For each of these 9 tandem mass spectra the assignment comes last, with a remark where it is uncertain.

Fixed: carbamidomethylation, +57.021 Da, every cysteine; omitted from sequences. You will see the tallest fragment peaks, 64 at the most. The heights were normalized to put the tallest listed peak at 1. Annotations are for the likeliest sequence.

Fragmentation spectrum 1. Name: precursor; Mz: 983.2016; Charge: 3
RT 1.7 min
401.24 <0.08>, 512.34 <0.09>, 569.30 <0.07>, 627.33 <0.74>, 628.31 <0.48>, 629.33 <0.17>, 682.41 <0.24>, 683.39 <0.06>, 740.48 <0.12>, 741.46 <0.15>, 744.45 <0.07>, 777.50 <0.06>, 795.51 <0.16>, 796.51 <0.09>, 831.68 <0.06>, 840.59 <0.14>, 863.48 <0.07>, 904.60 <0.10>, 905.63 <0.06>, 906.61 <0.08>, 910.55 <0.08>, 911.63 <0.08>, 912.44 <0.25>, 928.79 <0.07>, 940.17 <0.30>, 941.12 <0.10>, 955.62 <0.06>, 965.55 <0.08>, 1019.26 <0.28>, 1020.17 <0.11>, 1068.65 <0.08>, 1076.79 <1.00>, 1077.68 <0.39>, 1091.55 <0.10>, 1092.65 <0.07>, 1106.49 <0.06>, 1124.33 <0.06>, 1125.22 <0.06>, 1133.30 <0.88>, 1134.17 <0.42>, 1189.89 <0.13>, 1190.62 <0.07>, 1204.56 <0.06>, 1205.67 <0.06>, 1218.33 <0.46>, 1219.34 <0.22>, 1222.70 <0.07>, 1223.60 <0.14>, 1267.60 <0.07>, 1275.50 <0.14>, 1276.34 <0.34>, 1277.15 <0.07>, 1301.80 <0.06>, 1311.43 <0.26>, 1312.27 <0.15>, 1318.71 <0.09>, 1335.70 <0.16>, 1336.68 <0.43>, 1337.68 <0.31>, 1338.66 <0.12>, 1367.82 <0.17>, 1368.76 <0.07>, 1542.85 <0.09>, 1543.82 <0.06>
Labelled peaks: 863.48 is y_9, 1091.55 is y_11, 1204.56 is y_12, 1542.85 is y_15, 840.59 is y_16^2, 904.60 is y_17^2, 940.17 is y_18^2, 627.33 is y_18^3, 1019.26 is y_20^2, 1076.79 is y_21^2, 1133.30 is y_22^2, 1189.89 is y_23^2, 1218.33 is y_24^2, 1275.50 is y_25^2, 1311.43 is y_26^2, 1367.82 is y_27^2, 912.44 is y_27^3, 512.34 is b_5, 569.30 is b_6, 682.41 is b_7, 795.51 is b_8, 910.55 is b_9, 1068.65 is b_11, 1267.60 is b_13, 928.79 is b_18^2, 831.68 is y_16-H2O^2, 1124.33 is y_22-H2O^2, 777.50 is b_8-H2O, 683.39 is b_7+i, 796.51 is b_8+i, 1092.65 is y_11+i, 1543.82 is y_15+i
Hits: {"LVLADGLIDASAQHPQLIIDMATLTGAAK isolated at M+1": 0.85}
Molecular formula: C130H220N34O41S
Backbone bonds with an ion: 15 of 28

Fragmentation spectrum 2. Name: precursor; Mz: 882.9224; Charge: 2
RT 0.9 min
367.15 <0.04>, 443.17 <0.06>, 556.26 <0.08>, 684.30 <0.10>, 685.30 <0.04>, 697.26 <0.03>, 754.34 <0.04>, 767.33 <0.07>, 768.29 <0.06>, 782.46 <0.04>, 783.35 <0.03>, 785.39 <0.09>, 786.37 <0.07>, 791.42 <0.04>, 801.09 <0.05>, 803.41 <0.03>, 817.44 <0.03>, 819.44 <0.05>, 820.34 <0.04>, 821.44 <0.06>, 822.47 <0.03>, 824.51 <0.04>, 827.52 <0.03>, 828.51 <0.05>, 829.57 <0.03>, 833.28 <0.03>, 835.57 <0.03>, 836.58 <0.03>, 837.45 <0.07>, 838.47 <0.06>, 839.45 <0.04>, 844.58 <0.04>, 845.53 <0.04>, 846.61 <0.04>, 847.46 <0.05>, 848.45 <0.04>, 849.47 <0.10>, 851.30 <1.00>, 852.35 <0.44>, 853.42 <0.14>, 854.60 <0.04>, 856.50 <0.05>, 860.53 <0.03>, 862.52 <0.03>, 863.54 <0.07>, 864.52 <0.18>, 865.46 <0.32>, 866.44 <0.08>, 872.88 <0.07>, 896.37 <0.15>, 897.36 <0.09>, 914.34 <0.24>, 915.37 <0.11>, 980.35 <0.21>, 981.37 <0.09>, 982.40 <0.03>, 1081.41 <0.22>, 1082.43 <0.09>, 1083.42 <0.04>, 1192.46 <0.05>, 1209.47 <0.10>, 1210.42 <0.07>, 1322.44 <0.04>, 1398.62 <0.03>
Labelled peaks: 367.15 is y_3, 697.26 is y_6, 754.34 is y_7, 851.30 is y_8, 980.35 is y_9, 1081.41 is y_10, 1209.47 is y_11, 443.17 is b_4, 556.26 is b_5, 684.30 is b_6, 785.39 is b_7, 914.34 is b_8, 1398.62 is b_13, 833.28 is y_8-H2O, 1192.46 is y_11-NH3, 767.33 is b_7-H2O, 896.37 is b_8-H2O, 685.30 is b_6+i, 852.35 is y_8+i, 915.37 is b_8+i, 981.37 is y_9+i, 1082.43 is y_10+i, 1210.42 is y_11+i
Hits: {"IAEELQTEPGGCIGYK": 0.99}
Molecular formula: C76H121N19O27S
Backbone bonds with an ion: 8 of 15
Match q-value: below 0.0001

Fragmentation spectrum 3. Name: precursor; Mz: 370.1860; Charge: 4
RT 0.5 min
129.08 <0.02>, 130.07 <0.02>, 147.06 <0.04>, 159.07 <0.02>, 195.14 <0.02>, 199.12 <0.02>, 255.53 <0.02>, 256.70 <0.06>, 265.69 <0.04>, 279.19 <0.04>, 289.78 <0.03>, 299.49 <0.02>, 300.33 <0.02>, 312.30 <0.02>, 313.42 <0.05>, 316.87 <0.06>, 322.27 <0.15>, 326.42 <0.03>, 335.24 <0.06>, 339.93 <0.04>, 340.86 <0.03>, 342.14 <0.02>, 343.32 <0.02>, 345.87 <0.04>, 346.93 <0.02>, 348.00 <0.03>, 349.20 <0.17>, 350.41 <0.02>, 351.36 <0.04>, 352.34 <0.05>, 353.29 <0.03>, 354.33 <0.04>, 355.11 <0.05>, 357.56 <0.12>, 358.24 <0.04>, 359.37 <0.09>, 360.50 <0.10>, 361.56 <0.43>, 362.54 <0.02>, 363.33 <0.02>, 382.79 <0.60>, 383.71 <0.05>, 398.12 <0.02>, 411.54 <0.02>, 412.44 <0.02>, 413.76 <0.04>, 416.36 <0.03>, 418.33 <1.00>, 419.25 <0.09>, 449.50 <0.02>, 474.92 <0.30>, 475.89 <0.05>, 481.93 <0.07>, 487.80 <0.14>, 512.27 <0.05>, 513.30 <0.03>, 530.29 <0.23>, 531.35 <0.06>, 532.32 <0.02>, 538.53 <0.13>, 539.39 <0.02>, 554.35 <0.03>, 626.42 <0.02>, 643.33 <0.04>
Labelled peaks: 418.33 is y_6^2, 474.92 is y_7^2, 416.36 is b_4, 530.29 is b_5, 322.27 is b_6^2, 357.56 is b_7^2, 512.27 is b_5-H2O, 382.79 is y_5^2 or y_9-H2O^3, 531.35 is b_5+i
Hits: {"QVSTNLAWEHHR": 0.99}
Molecular formula: C64H96N22O19
Backbone bonds with an ion: 4 of 11
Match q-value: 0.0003

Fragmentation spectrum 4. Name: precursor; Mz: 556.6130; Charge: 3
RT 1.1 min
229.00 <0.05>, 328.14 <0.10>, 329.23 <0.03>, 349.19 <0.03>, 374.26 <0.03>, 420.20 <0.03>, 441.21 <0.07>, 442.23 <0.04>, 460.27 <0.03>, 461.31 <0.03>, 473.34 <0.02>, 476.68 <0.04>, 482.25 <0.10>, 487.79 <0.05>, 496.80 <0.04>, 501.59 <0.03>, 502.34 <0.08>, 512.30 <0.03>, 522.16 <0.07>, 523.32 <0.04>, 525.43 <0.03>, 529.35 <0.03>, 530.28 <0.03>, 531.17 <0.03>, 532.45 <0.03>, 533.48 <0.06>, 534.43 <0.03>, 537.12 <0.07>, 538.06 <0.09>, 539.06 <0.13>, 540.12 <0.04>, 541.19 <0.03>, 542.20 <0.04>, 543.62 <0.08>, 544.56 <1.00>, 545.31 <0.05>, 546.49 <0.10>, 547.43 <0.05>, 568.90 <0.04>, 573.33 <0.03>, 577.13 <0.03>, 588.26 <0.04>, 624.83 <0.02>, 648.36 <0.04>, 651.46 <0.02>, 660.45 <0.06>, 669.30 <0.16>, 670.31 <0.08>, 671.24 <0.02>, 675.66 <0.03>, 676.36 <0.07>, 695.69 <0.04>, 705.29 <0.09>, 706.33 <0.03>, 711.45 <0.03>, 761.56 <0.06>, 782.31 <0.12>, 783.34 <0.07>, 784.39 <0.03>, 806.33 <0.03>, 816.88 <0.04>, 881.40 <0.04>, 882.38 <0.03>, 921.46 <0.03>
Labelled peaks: 420.20 is y_4, 648.36 is y_6, 705.29 is y_7, 806.33 is y_8, 921.46 is y_9, 546.49 is y_11^2, 676.36 is b_6, 482.25 is b_9^2, 706.33 is y_7+i
Hits: {"QFTTVVADTGDIAAMK": 0.99}
Molecular formula: C72H118N18O25S
Backbone bonds with an ion: 7 of 15
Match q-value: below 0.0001

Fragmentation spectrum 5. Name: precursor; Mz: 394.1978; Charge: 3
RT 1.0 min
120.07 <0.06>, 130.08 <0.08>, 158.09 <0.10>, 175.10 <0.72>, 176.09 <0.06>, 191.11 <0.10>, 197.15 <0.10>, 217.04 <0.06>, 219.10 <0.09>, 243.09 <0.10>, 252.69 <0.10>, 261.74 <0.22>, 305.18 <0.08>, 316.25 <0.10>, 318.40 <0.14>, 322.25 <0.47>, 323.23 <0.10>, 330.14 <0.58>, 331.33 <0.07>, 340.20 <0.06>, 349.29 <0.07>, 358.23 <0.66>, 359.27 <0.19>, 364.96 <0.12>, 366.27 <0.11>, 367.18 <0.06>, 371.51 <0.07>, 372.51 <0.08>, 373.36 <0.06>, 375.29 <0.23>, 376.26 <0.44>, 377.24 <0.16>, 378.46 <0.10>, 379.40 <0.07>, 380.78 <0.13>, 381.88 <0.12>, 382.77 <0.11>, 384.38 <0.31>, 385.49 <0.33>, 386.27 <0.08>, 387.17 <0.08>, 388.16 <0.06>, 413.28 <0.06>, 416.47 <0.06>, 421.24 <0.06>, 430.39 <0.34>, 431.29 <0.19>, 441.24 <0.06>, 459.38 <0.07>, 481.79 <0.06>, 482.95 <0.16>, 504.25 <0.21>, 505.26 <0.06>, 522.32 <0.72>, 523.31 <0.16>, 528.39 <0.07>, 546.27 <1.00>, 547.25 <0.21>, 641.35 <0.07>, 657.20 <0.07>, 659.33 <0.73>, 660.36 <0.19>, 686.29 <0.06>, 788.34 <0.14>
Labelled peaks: 175.10 is y_1, 322.25 is y_2, 197.15 is y_3^2, 522.32 is y_4, 261.74 is y_4^2, 318.40 is y_5^2, 482.95 is y_8^2, 217.04 is b_2, 546.27 is b_5, 659.33 is b_6, 788.34 is b_7, 430.39 is b_8^2, 158.09 is y_1-NH3, 305.18 is y_2-NH3, 413.28 is b_4-H2O, 641.35 is b_6-H2O, 421.24 is b_8-H2O^2, 330.14 is b_3 or b_6^2, 120.07 is imm. F, 523.31 is y_4+i, 547.25 is b_5+i, 660.36 is b_6+i
Hits: {"TDITDLEAFR": 0.99}
Molecular formula: C51H81N13O19
Backbone bonds with an ion: 6 of 9
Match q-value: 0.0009

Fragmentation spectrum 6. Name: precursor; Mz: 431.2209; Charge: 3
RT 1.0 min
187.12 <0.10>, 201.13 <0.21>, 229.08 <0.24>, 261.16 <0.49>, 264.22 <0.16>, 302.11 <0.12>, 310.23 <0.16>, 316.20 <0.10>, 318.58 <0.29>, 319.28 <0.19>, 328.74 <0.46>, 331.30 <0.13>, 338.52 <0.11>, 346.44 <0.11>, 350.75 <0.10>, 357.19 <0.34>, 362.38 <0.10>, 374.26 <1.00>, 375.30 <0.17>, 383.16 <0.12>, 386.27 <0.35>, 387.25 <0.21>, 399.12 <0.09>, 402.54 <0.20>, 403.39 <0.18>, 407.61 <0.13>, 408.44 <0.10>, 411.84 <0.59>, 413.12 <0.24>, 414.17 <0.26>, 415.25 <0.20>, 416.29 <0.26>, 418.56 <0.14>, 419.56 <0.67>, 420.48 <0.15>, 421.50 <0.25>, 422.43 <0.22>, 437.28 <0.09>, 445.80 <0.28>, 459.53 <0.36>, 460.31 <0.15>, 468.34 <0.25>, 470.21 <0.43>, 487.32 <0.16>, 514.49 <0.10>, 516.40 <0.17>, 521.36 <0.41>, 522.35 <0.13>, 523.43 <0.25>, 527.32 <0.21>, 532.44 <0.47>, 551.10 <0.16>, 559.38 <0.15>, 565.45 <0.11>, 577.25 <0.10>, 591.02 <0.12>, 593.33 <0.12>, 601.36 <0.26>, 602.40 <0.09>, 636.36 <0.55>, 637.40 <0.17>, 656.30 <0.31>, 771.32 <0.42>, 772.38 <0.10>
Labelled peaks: 261.16 is y_2, 374.26 is y_3, 521.36 is y_4, 636.36 is y_5, 318.58 is y_5^2, 383.16 is y_6^2, 411.84 is y_7^2, 468.34 is y_8^2, 532.44 is y_9^2, 229.08 is b_2, 357.19 is b_3, 470.21 is b_4, 527.32 is b_5, 264.22 is b_5^2, 656.30 is b_6, 328.74 is b_6^2, 771.32 is b_7, 386.27 is b_7^2, 516.40 is b_9^2, 201.13 is a_2, 459.53 is b_8^2 or y_8-H2O^2, 375.30 is y_3+i, 522.35 is y_4+i, 637.40 is y_5+i, 772.38 is b_7+i
Hits: {"DIQLGEDFINK": 0.99}
Molecular formula: C57H90N14O20
Backbone bonds with an ion: 8 of 10
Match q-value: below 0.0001

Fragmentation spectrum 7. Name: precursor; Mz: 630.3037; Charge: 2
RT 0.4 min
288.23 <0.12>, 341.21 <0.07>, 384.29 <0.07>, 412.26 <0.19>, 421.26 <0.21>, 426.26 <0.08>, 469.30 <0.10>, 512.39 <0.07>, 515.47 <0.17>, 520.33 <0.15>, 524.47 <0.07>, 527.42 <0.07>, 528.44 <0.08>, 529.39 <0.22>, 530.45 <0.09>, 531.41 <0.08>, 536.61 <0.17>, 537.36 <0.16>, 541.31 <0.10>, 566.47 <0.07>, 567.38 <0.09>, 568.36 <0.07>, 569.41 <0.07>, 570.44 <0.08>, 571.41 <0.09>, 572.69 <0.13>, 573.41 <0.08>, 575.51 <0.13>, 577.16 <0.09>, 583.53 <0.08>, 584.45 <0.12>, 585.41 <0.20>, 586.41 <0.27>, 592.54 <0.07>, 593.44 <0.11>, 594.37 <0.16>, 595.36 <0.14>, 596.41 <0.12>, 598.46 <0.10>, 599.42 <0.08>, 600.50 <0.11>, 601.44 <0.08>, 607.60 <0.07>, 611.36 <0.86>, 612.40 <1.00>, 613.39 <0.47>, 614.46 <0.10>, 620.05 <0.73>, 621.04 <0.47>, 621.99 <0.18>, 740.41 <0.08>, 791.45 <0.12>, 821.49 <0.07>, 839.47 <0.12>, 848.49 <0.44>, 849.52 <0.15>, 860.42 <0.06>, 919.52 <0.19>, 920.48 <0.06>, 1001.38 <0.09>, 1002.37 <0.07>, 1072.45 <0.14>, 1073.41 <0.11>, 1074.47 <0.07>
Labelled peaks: 421.26 is y_3, 520.33 is y_4, 791.45 is y_7, 848.49 is y_8, 919.52 is y_9, 524.47 is y_10^2, 341.21 is b_3, 412.26 is b_4, 469.30 is b_5, 740.41 is b_8, 839.47 is b_9, 821.49 is b_9-H2O, 384.29 is a_4, 849.52 is y_8+i, 920.48 is y_9+i
Hits: {"DPQAGGTLVCNK": 0.99}
Molecular formula: C51H86N16O19S
Backbone bonds with an ion: 6 of 11
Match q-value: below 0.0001

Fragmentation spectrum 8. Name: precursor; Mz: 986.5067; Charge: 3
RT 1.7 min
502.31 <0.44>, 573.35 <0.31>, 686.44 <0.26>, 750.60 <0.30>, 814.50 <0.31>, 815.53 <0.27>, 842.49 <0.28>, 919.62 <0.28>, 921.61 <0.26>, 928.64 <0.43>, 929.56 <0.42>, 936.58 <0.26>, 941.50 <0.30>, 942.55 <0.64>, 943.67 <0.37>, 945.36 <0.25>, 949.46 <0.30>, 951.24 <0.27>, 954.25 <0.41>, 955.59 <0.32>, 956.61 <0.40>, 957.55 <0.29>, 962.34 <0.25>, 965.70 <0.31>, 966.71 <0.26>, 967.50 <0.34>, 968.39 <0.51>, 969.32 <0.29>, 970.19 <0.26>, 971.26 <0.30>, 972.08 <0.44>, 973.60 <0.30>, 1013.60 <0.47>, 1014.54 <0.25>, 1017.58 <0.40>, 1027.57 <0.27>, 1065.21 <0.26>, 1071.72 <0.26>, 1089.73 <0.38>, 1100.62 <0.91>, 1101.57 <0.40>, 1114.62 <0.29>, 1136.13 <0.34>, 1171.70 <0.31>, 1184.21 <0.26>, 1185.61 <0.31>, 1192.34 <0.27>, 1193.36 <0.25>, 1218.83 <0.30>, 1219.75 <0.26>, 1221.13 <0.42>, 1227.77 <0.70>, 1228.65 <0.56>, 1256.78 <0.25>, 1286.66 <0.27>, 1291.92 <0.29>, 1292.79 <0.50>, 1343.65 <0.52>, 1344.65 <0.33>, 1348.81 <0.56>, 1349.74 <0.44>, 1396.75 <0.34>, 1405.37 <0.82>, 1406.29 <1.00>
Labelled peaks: 750.60 is y_14^2, 1071.72 is b_10, 686.44 is b_13^2, 1065.21 is b_20^2, 1100.62 is b_21^2, 1136.13 is b_22^2, 1256.78 is b_24^2, 928.64 is b_27^3, 949.46 is b_18-H2O^2, 1343.65 is y_13 or y_25^2
Hits: {"GLTTGIHYEVQATSRTEAVNAAIQAAER": 0.75}

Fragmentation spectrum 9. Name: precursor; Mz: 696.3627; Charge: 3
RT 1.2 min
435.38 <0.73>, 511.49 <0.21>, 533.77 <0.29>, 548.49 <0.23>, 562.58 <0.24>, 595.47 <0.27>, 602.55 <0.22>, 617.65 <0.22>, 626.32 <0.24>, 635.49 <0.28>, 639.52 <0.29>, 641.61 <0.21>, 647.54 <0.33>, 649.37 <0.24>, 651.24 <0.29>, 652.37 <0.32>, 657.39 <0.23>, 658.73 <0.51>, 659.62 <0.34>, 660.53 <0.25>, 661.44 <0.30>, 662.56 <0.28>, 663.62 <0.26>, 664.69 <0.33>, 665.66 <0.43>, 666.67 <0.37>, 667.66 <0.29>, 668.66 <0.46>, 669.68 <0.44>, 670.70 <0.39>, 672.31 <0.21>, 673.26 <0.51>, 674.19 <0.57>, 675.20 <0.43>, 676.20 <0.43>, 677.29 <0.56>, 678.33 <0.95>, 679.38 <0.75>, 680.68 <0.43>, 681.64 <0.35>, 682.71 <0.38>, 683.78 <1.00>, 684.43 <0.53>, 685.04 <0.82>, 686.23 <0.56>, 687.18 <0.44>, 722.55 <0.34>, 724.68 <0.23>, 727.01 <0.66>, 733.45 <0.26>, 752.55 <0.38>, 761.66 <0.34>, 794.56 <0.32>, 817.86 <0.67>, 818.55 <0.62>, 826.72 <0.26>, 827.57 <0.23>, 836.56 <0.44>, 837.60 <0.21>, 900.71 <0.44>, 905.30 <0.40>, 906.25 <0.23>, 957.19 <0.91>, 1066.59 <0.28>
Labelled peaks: 435.38 is y_3, 548.49 is y_4, 635.49 is y_5, 722.55 is y_6, 836.56 is y_7, 511.49 is y_9^2, 647.54 is y_13^2, 794.56 is b_8, 1066.59 is b_12, 533.77 is b_12^2, 562.58 is b_13^2, 626.32 is b_14^2, 683.78 is b_15^2, 727.01 is b_16^2, 900.71 is b_19^2, 957.19 is b_20^2, 837.60 is y_7+i
Hits: {"LPGVDIAQSGGAGQNSSIFIR": 0.90}
Molecular formula: C90H147N27O30
Backbone bonds with an ion: 10 of 20
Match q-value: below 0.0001

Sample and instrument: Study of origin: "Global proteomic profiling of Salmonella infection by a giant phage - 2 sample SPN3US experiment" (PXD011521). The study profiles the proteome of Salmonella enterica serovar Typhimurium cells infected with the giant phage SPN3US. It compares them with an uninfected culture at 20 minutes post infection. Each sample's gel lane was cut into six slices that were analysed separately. Protease for the digest: trypsin. Recorded on LTQ Orbitrap Velos. Low-resolution MS/MS; allow 0.5 m/z on fragment masses.